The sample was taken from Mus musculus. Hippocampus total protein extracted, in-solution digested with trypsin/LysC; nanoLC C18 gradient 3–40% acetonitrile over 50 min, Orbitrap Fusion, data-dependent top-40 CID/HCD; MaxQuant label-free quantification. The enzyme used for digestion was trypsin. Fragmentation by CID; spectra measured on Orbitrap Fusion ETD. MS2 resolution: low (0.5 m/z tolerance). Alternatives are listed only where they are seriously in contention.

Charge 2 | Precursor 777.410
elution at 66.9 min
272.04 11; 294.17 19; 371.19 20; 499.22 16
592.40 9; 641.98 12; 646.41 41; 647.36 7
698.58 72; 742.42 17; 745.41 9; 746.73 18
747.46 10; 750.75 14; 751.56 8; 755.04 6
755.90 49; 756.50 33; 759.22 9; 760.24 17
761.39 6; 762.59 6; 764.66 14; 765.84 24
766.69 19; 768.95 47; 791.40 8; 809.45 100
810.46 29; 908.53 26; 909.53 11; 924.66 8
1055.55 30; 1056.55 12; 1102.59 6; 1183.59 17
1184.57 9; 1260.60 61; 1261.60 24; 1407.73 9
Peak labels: 294.17 -> y2 | 809.45 -> y6 | 908.53 -> y7 | 1055.55 -> y8 | 1183.59 -> y9 | 592.40 -> y9^2 | 641.98 -> y10^2 | 698.58 -> y11^2 | 272.04 -> b2 | 371.19 -> b3 | 499.22 -> b4 | 646.41 -> b5 | 745.41 -> b6 | 1260.60 -> b10 | 1407.73 -> b11 | 791.40 -> y6-18 | 647.36 -> b5 13C | 810.46 -> y6 13C | 909.53 -> y7 13C | 1056.55 -> y8 13C | 1184.57 -> y9 13C | 1261.60 -> b10 13C
Ranked matches:
1) [Carbamyl]-DIVQFVPFRDFK (confidence 90%)
PTMs: carbamylation on the N-terminus
Molecular formula: C74H108N18O19
Monoisotopic mass: 1552.8038 Da
Matched intensity: 64%
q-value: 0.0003
From protein: Copine-6 (Cpne6, Q9Z140)
Position in protein: 500-511
Precursor neutral mass: 1552.805 Da
Order taken from the database: P7-D10